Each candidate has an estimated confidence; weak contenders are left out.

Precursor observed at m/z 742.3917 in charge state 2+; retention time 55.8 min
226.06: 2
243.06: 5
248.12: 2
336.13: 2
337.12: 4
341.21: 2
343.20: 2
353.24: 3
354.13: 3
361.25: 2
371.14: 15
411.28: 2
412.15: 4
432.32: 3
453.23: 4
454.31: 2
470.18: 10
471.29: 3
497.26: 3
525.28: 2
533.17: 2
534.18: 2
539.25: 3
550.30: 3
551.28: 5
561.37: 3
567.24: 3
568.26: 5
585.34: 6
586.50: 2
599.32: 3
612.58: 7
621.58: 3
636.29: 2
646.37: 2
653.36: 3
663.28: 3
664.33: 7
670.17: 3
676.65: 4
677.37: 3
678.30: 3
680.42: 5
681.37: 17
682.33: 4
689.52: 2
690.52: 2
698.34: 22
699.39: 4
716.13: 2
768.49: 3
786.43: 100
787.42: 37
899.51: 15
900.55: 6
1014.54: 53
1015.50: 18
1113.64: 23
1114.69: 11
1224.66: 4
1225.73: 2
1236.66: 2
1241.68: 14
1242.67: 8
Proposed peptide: NQQVDIPQEALTK [0.99]
Calculated mass: 1482.7678 Da
Cleavages seen: 10 of 12
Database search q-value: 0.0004
Order not fixed by the main ion series: N1-Q2, T12-K13
Peak labels:
m/z 226.06: b2-NH3+
m/z 243.06: b2+
m/z 248.12: y2+
m/z 353.24: b3-H2O+
m/z 354.13: b3-NH3+
m/z 361.25: y3+
m/z 371.14: b3+
m/z 432.32: y4+
m/z 453.23: b4-NH3+
m/z 470.18: b4+
m/z 471.29: b4+ iso1
m/z 561.37: y5+
m/z 567.24: b5-H2O+
m/z 568.26: b5-NH3+
m/z 585.34: b5+
m/z 586.50: b5+ iso1
m/z 680.42: b6-H2O+
m/z 681.37: b6-NH3+
m/z 682.33: b6-NH3+ iso1
m/z 689.52: y6+
m/z 698.34: b6+
m/z 699.39: b6+ iso1
m/z 768.49: y7-H2O+
m/z 786.43: y7+
m/z 787.42: y7+ iso1
m/z 899.51: y8+
m/z 900.55: y8+ iso1
m/z 1014.54: y9+
m/z 1015.50: y9+ iso1
m/z 1113.64: y10+
m/z 1114.69: y10+ iso1
m/z 1224.66: y11-NH3+
m/z 1225.73: y11-NH3+ iso1
m/z 1236.66: b11+
m/z 1241.68: y11+
m/z 1242.67: y11+ iso1

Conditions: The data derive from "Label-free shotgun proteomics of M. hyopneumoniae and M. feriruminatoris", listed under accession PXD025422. Organisms in this study: Mesomycoplasma hyopneumoniae 232 and Mycoplasma feriruminatoris. Conditions of this sample: strain: 232; material: cells; medium: Hayflick medium without glucose with 0.5% sodium pyruvate; time: 48 h growth. The digestion used trypsin. MS instrument: LTQ Orbitrap Velos | fragmentation: CID. Low-resolution MS/MS; allow 0.5 m/z on fragment masses.